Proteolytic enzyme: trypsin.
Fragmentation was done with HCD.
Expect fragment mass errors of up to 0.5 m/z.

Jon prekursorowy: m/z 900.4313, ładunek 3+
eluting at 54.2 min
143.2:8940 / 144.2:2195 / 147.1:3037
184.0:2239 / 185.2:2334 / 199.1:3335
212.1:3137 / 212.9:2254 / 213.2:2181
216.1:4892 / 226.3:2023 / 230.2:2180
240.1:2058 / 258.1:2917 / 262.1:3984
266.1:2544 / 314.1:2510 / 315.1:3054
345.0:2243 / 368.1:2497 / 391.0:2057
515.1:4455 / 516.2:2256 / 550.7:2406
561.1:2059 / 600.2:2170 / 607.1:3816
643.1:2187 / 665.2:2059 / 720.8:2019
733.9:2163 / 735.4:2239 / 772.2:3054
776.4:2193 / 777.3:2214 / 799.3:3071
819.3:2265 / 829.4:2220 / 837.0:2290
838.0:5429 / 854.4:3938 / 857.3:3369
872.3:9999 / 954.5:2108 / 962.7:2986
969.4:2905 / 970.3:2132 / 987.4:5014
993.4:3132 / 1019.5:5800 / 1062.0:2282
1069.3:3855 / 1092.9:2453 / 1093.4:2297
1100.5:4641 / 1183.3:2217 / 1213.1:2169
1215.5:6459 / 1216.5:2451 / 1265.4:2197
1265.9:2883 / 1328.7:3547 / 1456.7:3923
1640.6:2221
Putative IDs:
* [Carbamidomethyl]-LSQEFHSLEDKLDLDHKSEEDK (likely)
Marked peaks:
- 872.3: y7
- 143.2: a1
- 1215.5: y10
- 1019.5: y17++
- 987.4: y8
- 1100.5: y9
- 515.1: b4
- 262.1: y2
- 1456.7: y12
- 607.1: y5
- 1328.7: y11
- 857.3: b14++
- 799.3: b6
- 772.2: y19+++
- 147.1: y1
- 258.1: b2
- 969.4: y8-H2O
- 368.1: b3-H2O or y6++
- 1092.9: y18++
- 1216.5: y10 isotope
- 550.7: y9++
- 735.4: y6
- 1265.4: y21++
- 230.2: a2
- 1213.1: y20-NH3++ or y20-H2O++
- 733.9: b12-H2O++
- 970.3: y8-H2O isotope
- 665.2: y11++
- 240.1: b2-H2O